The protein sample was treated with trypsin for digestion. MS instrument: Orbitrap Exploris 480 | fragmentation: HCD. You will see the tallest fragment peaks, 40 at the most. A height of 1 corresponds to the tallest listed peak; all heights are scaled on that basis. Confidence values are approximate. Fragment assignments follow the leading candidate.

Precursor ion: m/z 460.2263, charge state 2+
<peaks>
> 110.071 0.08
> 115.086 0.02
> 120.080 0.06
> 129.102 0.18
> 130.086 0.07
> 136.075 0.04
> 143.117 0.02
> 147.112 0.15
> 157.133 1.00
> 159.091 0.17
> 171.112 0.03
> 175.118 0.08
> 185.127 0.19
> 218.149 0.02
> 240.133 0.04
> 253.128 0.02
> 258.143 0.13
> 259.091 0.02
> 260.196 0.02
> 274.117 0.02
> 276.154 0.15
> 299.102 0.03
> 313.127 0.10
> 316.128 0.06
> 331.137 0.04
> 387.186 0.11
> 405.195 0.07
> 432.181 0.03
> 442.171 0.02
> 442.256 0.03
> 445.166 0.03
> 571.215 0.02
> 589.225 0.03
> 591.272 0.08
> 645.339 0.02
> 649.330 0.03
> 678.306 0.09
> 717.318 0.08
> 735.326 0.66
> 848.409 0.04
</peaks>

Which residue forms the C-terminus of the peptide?
Residue: lysine (K).

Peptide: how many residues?
8 residues.

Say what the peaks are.
147.112: y1 +K, 276.154: y2 +E, 405.195: y3 +E, 591.272: y4 +W, 678.306: y5 +S, 735.326: y6 +G, 848.409: y7 +L, 185.127: b2 +AL, 129.102: y1-H2O, 130.086: y1-NH3, 258.143: y2-H2O, 387.186: y3-H2O, 717.318: y6-H2O, 157.133: a2, 143.117: int(LG-CO), 171.112: int(LG), 259.091: int(EE), 274.117: int(SW), 313.127: int(GSW-H2O), 316.128: int(WE), 331.137: int(GSW), 445.166: int(WEE), 159.091: immonium W

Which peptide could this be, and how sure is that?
{"ALGSWEEK": "99%"}